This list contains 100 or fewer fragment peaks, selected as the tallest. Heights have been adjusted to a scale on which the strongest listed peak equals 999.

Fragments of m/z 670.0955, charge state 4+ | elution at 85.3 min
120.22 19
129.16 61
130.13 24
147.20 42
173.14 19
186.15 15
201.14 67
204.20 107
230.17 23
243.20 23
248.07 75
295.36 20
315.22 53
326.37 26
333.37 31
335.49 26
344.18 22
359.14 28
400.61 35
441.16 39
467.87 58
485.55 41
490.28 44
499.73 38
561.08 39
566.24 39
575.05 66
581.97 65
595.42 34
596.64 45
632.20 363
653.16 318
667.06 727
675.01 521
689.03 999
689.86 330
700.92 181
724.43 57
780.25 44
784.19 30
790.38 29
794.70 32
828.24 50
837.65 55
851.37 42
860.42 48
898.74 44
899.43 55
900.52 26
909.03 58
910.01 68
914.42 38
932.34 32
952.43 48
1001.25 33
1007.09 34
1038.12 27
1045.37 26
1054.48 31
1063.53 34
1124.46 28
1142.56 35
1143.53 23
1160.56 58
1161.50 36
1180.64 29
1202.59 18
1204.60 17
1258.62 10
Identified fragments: {"y15(2+)": 689.03, "y13(2+)": 632.20, "b19(2+)": 910.01, "b2": 201.14, "y1-H2O": 129.16, "y1": 147.20, "b8-NH3": 914.42, "y2-NH3": 243.20, "a2": 173.14}
Ranking:
1. LSQTQKNMNAGQGGGSTGTAAKLESLK - 99%
Chemical formula: C109H189N35O41S
Monoisotopic mass: 2676.3501 Da
Matched intensity: 29%
Bonds covered: 5 of 26
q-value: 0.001
Precursor neutral mass: 2676.353 Da
Order not shown by the fragments: L1-S2, Q3-Q12, G15-T19, A20-L26

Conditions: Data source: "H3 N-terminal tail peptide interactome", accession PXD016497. Sample: Xenopus laevis. The proteins underwent trypsin digestion. Spectra from Orbitrap Fusion, fragmentation method HCD. Fragment masses are of low resolution, good to about 0.5 m/z.